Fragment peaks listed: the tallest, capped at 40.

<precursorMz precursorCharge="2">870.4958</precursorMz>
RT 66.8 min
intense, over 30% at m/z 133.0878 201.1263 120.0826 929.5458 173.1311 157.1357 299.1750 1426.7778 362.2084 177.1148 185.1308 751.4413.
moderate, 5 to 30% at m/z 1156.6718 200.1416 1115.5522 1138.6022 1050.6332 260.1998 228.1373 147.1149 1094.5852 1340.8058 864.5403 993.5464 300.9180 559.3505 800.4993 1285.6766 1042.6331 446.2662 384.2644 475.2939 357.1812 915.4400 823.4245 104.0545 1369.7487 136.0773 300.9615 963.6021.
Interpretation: SIIGN[+0.9840]GFSVIYLISQK 98%
Formula: C81H130N18O24
Monoisotopic mass: 1738.9505 Da
Precursor mass error: +15.2 ppm
Share of listed intensity explained: 34%
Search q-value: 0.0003
Stretches of unproven order: S1-I2, N5-F7, V9-I10, Y11-L12, S14-Q15
Explained peaks:
147.1149,y1
362.2084,y3
475.2939,y4
751.4413,y6
963.6021,y8
1050.6332,y9
1369.7487,y12
1426.7778,y13
201.1263,b2
173.1311,a2
120.0826,imm(F)
136.0773,imm(Y)

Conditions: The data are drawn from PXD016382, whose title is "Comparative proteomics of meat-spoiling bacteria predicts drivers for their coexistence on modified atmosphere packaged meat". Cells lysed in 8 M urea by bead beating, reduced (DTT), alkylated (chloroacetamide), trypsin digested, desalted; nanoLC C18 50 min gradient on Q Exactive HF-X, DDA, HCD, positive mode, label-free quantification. Recorded for this sample: material: bacterial cells; medium: meat simulation medium; time: exponential growth phase. Enzymatic digestion was performed using trypsin. Peptides were fragmented with HCD and the spectra were recorded on Q Exactive HF-X.